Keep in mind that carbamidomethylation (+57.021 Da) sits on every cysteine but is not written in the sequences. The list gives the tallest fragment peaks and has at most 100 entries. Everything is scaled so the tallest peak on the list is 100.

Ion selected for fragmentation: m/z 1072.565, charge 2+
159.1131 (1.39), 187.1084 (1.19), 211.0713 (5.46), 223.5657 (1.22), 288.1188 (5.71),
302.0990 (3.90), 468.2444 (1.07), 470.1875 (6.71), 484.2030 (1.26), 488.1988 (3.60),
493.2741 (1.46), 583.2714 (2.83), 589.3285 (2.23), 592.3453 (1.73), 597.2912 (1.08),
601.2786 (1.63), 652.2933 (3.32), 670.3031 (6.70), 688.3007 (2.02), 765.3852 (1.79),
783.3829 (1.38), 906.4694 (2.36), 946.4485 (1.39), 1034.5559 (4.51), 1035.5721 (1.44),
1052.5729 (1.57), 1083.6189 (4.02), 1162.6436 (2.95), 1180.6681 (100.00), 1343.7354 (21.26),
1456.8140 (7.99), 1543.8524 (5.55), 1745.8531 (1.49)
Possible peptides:
1. SVEGDLSLYPPANIVNAEKK - strong
PTMs: none; Calculated monoisotopic mass: 2143.1161 Da; Share of listed intensity explained: 85%; Bond coverage: 8 of 19; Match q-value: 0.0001; From protein: Uncharacterized protein (NVIE_025170, A0A060HTJ9); Residues: 116-135; Residues the ladder does not order: S1-V2, E3-D5, P11-V15, N16-K20
Peaks accounted for: y5 (589.3285), y10 (1083.6189), y11 (1180.6681), y12 (1343.7354), y13 (1456.8140), y14 (1543.8524), b2 (187.1084), b5 (488.1988), b6 (601.2786), y11-H2O (1162.6436), y17-NH3²⁺ (906.4694), b5-H2O (470.1875), b6-H2O (583.2714), b7-H2O (670.3031), b8-H2O (783.3829), b9-H2O (946.4485), a2 (159.1131), internal EGD (302.0990), internal PPANI (493.2741), internal PPANIV (592.3453)

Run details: Biological source: Nitrososphaera viennensis EN76. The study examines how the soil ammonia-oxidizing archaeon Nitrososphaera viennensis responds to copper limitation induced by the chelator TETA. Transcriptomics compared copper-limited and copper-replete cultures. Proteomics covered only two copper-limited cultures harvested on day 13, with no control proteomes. Recorded for this sample: strain: EN76; material: cells; treatment: copper limitation (TETA chelator); time: 13 days; extract: TRIzol protein extract. Digestion of the proteins employed trypsin. Run on Q Exactive Plus. Fragment m/z values are singly charged equivalents where a charge could be assigned, and as recorded otherwise.